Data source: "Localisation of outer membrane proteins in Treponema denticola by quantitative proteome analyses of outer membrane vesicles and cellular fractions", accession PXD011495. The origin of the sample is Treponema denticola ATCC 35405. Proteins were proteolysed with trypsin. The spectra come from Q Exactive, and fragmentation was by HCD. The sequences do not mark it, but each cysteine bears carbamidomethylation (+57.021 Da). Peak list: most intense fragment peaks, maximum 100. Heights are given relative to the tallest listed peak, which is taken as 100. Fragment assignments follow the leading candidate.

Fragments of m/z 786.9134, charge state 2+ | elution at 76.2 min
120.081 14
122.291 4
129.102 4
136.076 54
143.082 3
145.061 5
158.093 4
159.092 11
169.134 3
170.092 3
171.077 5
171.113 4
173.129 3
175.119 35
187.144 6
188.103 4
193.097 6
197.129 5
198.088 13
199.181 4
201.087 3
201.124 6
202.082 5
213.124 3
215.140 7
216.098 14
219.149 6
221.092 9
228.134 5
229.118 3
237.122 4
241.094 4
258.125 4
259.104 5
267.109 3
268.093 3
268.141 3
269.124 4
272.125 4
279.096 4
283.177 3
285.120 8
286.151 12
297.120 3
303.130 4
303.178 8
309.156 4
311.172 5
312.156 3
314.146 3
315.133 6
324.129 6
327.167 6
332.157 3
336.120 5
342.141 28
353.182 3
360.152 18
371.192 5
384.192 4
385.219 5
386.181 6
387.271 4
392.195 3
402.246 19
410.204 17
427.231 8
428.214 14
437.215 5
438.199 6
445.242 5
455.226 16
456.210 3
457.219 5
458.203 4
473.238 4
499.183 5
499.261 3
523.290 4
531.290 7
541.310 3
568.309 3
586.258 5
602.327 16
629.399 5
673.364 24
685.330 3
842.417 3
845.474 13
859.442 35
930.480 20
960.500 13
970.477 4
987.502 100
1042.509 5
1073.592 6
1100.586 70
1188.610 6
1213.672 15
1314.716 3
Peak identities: y1 at 175.119 | y2 at 303.178 | y3 at 402.246 | y4 at 531.290 | y5 at 602.327 | y6 at 673.364 | y7 at 859.442 | y8 at 930.480 | y9 at 987.502 | y10 at 1100.586 | y11 at 1213.672 | y12 at 1314.716 | b2 at 145.061 | b3 at 259.104 | b4 at 360.152 | b5 at 473.238 | y1-NH3 at 158.093 | y2-NH3 at 286.151 | y3-NH3 at 385.219 | y7-NH3 at 842.417 | y9-NH3 at 970.477 | b3-H2O at 241.094 | b4-H2O at 342.141 | b5-H2O at 455.226 | b5-NH3 at 456.210 | b6-H2O at 568.309 | a4 at 332.157 | a5 at 445.242 | internal AA at 143.082 | internal LG at 171.113 | internal TL-CO at 187.144 | internal NT-CO at 188.103 | internal TL-H2O at 197.129 | internal NT-H2O at 198.088 | internal AE at 201.087 | internal EV-CO at 201.124 | internal SN at 202.082 | internal TL at 215.140 | internal NT at 216.098 | internal VQ at 228.134 | internal EV at 229.118 | internal AW at 258.125 | internal AAE at 272.125 | internal SNT-H2O at 285.120 | internal SNT at 303.130 | internal AAEV at 371.192 | internal GAWA at 386.181 | internal AEVQ at 428.214 | internal WAAE at 458.203 | immonium W at 159.092
Peptide call: GSNTLLGAWAAEVQR
Confidence: 99%
Chemical formula: C68H109N21O22 | Calculated monoisotopic mass: 1571.8056 Da | Precursor error: +4.2 ppm | Matched intensity: 66% | Bond coverage: 13 of 14 | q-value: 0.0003 | Protein: 5'-nucleotidase family protein (TDE_2257, Q73KG1)